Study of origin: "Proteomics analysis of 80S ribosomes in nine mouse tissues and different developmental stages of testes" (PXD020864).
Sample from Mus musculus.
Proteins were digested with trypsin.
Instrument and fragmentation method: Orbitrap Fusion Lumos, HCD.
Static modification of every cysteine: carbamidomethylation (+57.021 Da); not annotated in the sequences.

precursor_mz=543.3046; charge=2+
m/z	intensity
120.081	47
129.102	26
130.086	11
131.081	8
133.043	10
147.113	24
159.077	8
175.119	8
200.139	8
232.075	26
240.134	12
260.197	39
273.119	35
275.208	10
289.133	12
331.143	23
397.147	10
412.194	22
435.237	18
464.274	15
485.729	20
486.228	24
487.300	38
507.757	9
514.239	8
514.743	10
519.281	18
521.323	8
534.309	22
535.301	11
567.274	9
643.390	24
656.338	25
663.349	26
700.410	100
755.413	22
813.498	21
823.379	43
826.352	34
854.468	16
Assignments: y1 +R at 175.119; y4 +PSK at 487.300; y6 +GV at 643.390; y7 +G at 700.410; y8 +L at 813.498; y9(2+) +N at 464.274; b2 +SA at 159.077; b3 +N at 273.119; a2 at 131.081
Leading candidate: SANLGGVPSKR
Est. probability: 99%
Mods: none | Formula: C45H80N16O15 | Matched intensity: 30% | Bond coverage: 6 of 10 | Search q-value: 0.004 | Order not shown by the fragments: S1-A2, G6-V7, P8-K10